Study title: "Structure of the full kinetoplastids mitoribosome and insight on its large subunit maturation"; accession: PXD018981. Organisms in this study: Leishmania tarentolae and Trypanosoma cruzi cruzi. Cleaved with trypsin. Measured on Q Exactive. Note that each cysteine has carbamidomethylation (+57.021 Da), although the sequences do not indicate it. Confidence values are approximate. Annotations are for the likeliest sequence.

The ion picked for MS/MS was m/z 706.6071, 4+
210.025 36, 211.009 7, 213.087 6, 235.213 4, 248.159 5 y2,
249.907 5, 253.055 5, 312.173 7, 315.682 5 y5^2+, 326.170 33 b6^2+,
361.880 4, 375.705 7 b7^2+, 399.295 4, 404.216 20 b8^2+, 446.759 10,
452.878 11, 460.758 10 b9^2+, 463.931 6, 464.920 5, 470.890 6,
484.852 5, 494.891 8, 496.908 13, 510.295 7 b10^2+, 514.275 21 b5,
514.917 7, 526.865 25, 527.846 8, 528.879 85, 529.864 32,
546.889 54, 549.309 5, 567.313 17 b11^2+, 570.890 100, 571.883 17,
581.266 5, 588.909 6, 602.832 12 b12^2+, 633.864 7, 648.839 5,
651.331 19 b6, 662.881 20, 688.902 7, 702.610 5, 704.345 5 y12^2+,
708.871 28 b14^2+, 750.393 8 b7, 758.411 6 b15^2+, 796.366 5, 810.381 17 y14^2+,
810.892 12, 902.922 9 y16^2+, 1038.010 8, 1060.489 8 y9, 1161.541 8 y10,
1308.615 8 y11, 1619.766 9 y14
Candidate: RTAANHVGLVNAPDVFTDEADRPETK
Probability: 99%
Modifications: none
Error: +1.6 ppm
Cleavages seen: 14 of 25
Precursor neutral mass: 2822.399 Da
Order not fixed by the main ion series: R1-N5, P13-D14, D18-D21, R22-E24, T25-K26